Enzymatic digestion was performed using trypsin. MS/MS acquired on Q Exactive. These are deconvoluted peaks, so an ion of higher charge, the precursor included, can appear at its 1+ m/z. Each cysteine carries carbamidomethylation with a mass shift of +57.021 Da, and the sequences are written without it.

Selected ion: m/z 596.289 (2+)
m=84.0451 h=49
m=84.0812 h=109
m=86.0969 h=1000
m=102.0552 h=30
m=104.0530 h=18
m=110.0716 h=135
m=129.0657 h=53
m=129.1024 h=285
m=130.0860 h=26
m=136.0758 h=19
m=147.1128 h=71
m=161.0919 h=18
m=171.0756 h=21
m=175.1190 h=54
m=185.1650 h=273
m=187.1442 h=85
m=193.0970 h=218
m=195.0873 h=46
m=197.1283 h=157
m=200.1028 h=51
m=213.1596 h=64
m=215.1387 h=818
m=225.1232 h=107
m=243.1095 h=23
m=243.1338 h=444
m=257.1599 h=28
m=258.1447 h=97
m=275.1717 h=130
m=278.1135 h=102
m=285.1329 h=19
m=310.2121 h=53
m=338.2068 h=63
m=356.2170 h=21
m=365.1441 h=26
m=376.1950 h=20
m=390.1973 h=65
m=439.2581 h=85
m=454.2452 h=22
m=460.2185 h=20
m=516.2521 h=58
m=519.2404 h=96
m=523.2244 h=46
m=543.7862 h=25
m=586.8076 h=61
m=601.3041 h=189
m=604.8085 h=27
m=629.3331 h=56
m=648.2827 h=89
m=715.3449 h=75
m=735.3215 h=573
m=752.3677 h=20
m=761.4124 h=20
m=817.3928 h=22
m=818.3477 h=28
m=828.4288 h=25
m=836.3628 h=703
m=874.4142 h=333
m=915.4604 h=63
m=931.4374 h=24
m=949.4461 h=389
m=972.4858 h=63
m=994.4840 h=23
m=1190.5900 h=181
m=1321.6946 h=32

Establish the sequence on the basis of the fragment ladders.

Precursor neutral mass is 1190.563 Da (m/z 596.289, charge state 2+).

The y ions, taken from the C-terminus, build up from water plus a proton (19.018):
y1 147.1128: +128.0950 = K
y2 275.1717: +128.0589 = Q
y3 390.1973: +115.0256 = D
y4 519.2404: +129.0431 = E
y5 648.2827: +129.0423 = E
y6 735.3215: +87.0388 = S
y7 836.3628: +101.0413 = T
y8 949.4461: +113.0833 = L/I
Final y -> MH+: 242.12 = a gap consistent with E + L/I, or K + N

b ladder, read from the N-terminal end, beginning with a proton (1.007):
b2 243.1338: +242.1265 = a gap consistent with E + L/I, or K + N
b3 356.2170: +113.0832 = L/I

Result: [242.1265]LTSEEDQK, incomplete where a mass is shown. Any L could be I.

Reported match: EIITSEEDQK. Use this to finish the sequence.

242.1265: EI, 242.127 by calculation
Its calculated mass is 1190.567 Da, and the precursor gives 1190.563.

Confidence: 0.99
Fragment matches: imm(L/I) (86.0969), a2 (215.1387), y7 (836.3628), y6 (735.3215), b2 (243.1338), y8 (949.4461), y1-H2O (129.1024), y2 (275.1717), imm(K-NH3) (84.0812), b2-H2O (225.1232), y2-NH3 (258.1447), y4 (519.2404), y5 (648.2827), b4-H2O (439.2581), y1 (147.1128), y3 (390.1973), b3-H2O (338.2068), imm(E-H2O) (84.0451), a1 (102.0552), y7-H2O (818.3477), y2-H2O (257.1599), y1-NH3 (130.0860), y8-H2O (931.4374), b3 (356.2170)